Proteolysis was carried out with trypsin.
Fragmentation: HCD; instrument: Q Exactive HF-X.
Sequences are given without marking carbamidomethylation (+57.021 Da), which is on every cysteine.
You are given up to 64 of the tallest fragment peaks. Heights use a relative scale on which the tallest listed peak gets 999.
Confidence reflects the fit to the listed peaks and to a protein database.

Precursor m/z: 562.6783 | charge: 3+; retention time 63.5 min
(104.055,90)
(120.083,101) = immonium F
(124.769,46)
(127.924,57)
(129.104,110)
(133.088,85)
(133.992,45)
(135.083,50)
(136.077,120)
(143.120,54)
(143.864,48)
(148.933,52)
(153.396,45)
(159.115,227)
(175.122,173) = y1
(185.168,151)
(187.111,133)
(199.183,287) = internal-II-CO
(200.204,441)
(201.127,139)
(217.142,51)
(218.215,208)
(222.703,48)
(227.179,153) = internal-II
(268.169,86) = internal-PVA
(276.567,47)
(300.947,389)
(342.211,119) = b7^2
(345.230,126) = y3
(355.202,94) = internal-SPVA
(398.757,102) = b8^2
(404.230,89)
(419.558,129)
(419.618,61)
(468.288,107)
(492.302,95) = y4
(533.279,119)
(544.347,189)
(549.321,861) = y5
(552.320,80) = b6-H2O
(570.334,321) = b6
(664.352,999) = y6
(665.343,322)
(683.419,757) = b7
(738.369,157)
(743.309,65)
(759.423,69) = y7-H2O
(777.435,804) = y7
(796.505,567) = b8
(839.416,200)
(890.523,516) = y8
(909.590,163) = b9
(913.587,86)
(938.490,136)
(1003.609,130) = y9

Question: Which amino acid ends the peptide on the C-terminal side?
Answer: The residue is arginine (R).

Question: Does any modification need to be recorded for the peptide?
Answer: Nope.

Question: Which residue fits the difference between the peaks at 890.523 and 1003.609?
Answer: A gap of 113.086 fits leucine or isoleucine (L/I), residue mass 113.084.

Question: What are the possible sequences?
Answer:
  SKSPVAIIILDGFGLR: 99%

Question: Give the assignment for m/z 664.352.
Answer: That's y6 at m/z 664.352, in other words the last 6 residues (DGFGLR), charge 1+.